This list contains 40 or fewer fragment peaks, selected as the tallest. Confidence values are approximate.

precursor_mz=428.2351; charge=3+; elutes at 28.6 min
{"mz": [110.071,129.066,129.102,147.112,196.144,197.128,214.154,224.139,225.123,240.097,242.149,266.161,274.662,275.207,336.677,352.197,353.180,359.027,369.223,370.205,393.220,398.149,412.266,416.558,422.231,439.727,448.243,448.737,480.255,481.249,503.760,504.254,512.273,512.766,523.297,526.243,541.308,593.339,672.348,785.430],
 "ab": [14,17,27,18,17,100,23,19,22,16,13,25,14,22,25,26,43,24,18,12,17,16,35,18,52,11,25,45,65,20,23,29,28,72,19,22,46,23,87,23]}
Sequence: QLQQIMEHKK
Posterior probability: 0.99
PTMs: none; Monoisotopic mass: 1281.6863 Da; Mass error: -2.2 ppm; Intensity explained: 74%; Backbone bonds with an ion: 8 of 9; Protein match: Snurportin-1 (SNUPN, O95149); Organism: Homo sapiens; Measured neutral mass: 1281.683 Da; Order not fixed by the main ion series: Q1-L2
Assigned peaks: y5 = 672.348, y8-NH3++ = 512.766, b4-H2O = 480.255, p-H2O+++ = 422.231, y4 = 541.308, y7-NH3++ = 448.737, b3-NH3 = 353.180, y3 = 412.266, y8-H2O++ = 512.273, y1-H2O = 129.102, b3-H2O = 352.197, y7-H2O++ = 448.243, y5++ = 336.677, int HK = 266.161, y6 = 785.430, a2 = 214.154, b5-H2O = 593.339, b2-NH3 = 225.123, y2 = 275.207, int MEHK = 526.243, b2-H2O = 224.139, y4-H2O = 523.297, y1 = 147.112, y6++ = 393.220, int MEH = 398.149, immonium H = 110.071, b2 = 242.149, b3 = 370.205

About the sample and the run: Source species: Homo sapiens. Ions fragmented via HCD.